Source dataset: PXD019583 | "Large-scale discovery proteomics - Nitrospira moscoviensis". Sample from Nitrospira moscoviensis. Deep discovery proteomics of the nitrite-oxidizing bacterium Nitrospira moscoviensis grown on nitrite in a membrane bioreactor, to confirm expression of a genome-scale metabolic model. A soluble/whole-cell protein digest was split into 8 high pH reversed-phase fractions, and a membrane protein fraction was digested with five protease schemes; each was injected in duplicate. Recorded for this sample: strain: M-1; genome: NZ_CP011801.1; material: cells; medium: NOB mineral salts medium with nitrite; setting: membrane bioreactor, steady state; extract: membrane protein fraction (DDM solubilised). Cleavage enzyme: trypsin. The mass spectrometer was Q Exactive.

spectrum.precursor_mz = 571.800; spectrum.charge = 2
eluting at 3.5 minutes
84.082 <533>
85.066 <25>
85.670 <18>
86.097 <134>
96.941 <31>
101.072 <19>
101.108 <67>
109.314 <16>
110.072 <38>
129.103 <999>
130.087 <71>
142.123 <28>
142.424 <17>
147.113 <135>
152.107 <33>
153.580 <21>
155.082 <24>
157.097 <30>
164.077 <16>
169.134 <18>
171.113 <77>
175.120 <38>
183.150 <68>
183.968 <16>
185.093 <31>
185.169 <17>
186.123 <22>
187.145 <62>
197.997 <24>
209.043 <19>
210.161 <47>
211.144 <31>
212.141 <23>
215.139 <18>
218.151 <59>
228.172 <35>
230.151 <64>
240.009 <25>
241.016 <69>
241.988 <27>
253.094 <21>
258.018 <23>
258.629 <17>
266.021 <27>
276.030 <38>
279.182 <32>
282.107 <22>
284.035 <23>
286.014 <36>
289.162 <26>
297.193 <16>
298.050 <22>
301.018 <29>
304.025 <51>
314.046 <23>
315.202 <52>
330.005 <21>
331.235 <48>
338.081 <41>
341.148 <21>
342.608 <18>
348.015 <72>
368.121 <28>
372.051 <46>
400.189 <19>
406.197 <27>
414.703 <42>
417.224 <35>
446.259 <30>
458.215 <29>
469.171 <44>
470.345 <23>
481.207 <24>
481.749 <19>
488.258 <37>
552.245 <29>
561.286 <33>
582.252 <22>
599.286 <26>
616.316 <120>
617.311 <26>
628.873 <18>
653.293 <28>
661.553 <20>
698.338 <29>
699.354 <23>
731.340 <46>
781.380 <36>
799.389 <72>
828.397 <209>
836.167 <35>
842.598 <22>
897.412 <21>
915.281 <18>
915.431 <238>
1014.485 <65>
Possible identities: {"KVSPDQAQGGR": "99%"}
Modified residues: none; Molecular formula: C46H79N17O17; Order not fixed by the main ion series: none
Explained peaks: {"175.120": "y1", "289.162": "y3", "417.224": "y4", "488.258": "y5", "616.316": "y6", "731.340": "y7", "828.397": "y8", "414.703": "y8 2+", "915.431": "y9", "458.215": "y9 2+", "1014.485": "y10", "228.172": "b2", "315.202": "b3", "400.189": "y4-NH3", "599.286": "y6-NH3", "897.412": "y9-H2O", "210.161": "b2-H2O", "211.144": "b2-NH3", "297.193": "b3-H2O", "101.108": "a1", "341.148": "internal-PDQ", "84.082": "Imm-K-NH3", "101.072": "Imm-Q"}